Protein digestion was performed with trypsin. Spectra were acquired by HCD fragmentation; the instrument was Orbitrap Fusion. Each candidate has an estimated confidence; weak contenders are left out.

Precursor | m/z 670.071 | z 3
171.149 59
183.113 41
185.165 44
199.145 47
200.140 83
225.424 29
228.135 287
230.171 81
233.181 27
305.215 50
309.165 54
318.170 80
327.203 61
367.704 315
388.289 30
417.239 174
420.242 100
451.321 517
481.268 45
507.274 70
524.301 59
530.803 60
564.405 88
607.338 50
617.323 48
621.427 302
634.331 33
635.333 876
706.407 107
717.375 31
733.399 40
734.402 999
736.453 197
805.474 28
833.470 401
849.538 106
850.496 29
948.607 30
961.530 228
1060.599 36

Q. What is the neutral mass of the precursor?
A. Result 2007.191 Da; calc: (m/z − 1.00728) × 3.

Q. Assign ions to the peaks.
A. int. VV-CO = 171.15; int. VV = 199.15; int. QV-CO = 200.14; int. QV = 228.14; whole tag = 305.22; int. QVV = 327.20; b(1) = 420.24; y(1) = 451.32; b(2) = 507.27; y(2) = 564.41; a(3) = 607.34; b(3)-H2O = 617.32; y(3) = 621.43; b(3) = 635.33; a(4) = 706.41; b(4)-NH3 = 717.38; b(4) = 734.40; y(4) = 736.45; a(5) = 805.47; b(5) = 833.47; y(5) = 849.54; y(6) = 948.61; b(6) = 961.53; b(7) = 1060.60

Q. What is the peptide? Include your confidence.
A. [+304.2071]-DSQVVQVVLDGLK[+304.2071]
Estimated confidence: almost certain

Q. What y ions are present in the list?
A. y1, y2, y3, y4, y5 and y6.

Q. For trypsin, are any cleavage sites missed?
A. None.